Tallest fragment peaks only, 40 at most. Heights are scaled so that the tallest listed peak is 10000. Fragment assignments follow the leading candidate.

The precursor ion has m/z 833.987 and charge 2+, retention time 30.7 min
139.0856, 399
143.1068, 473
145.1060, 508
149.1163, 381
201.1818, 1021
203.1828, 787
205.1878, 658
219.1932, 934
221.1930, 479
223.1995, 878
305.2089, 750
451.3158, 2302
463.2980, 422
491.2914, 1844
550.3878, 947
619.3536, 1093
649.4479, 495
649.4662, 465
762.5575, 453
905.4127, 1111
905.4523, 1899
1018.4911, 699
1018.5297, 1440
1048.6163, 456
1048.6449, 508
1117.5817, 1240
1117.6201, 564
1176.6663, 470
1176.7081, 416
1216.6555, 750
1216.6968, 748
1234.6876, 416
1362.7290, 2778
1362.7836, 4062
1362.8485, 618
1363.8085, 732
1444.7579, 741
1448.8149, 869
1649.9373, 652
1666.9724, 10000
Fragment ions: 1666.9724 -> prec, 451.3158 -> y1, 905.4523 -> b5, 491.2914 -> b1, 1018.5297 -> b6, 1117.5817 -> b7, 619.3536 -> b2, 550.3878 -> y2, 1216.6555 -> b8, 649.4479 -> y3, 1048.6163 -> y7, 463.2980 -> a1, 1176.7081 -> y8
Best hit: (itraq8)-WQGNDIVVK(itraq8) - confident, 99%
Molecular formula: C62[13C]14H123N19[15N]2O20; Calculated mass: 1665.9664 Da; Intensity explained: 50%; Protein match: Scaffold protein ILK (ILK, A0ABI7Z7G9); Residues: 180-188; Observed mass: 1665.959 Da; Order taken from the database: G3-D5

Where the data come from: Sample: Felis catus. Conditions of this sample: time: 7 days post-infection. enzyme=trypsin. Mass spectrometer used: TripleTOF 5600.